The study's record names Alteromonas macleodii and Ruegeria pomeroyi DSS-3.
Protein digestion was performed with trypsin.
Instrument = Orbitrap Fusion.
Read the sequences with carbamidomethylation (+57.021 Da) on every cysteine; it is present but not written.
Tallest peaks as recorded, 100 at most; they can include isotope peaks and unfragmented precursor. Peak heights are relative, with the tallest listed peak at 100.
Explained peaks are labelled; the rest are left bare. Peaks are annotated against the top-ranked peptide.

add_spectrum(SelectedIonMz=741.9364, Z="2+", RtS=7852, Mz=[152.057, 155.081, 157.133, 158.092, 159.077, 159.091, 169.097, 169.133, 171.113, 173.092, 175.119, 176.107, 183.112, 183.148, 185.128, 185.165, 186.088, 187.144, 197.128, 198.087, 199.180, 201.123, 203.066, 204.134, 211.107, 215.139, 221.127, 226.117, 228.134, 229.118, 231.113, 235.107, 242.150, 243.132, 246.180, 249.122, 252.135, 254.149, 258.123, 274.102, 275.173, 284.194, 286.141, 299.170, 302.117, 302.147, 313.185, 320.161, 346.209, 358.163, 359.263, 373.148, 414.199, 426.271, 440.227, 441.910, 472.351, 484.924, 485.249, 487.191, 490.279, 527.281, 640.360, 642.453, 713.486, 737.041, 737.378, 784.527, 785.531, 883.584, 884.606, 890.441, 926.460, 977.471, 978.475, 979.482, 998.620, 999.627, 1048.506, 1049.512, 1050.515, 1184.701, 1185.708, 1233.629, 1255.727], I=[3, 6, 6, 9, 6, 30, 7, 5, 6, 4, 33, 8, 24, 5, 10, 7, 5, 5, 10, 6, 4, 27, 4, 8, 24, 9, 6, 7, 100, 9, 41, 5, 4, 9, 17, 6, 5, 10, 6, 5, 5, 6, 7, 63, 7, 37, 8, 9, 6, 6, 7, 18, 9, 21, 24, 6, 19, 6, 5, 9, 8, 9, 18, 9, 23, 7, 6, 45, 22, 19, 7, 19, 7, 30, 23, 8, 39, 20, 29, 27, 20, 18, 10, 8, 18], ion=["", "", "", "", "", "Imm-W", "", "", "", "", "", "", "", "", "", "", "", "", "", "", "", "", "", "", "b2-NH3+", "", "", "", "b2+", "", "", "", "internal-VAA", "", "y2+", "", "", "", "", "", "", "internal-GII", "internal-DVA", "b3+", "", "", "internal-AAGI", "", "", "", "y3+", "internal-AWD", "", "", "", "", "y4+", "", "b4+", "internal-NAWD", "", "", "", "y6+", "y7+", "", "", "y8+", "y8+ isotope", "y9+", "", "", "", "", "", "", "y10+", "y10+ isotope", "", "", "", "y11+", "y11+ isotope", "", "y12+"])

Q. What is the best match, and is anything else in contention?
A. {"LNAWDVAAGIIIVK": 0.99}
Probable second peptide in the scan: FTALASGEVDMLAR/2 at m/z 740.88, with 175.12 is y1+; 249.12 is b2+; 320.16 is b3+; 490.28 is y4+; 890.44 is y8+; 977.47 is y9+; 1048.51 is y10+